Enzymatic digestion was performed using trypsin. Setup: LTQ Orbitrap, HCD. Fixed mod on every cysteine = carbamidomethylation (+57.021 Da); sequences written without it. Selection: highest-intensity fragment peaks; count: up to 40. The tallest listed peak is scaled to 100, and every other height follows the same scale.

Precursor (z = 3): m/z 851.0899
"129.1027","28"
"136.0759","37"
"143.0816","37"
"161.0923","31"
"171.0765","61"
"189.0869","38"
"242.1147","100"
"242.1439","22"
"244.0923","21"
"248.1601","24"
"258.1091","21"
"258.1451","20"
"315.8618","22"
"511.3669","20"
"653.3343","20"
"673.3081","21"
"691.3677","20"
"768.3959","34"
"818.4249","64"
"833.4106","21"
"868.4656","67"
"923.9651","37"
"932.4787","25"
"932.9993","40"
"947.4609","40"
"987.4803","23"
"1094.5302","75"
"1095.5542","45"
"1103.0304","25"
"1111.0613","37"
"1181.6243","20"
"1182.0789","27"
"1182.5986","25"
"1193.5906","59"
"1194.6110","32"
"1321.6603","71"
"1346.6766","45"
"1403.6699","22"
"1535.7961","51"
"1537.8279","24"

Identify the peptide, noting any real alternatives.
STAADNQQTVTIQVFEGERPMTK
Estimated confidence: 99%

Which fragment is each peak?
248.1601 is y2, 818.4249 is y7, 947.4609 is y8, 1094.5302 is y9, 1193.5906 is y10, 1321.6603 is y11, 1535.7961 is y13, 768.3959 is y13++, 868.4656 is y15++, 932.4787 is y16++, 1111.0613 is y19++, 1182.0789 is y21++, 189.0869 is b2, 129.1027 is y1-H2O, 923.9651 is y16-NH3++, 171.0765 is b2-H2O, 242.1147 is b3-H2O, 161.0923 is a2, 143.0816 is AA internal, 258.1091 is AAD internal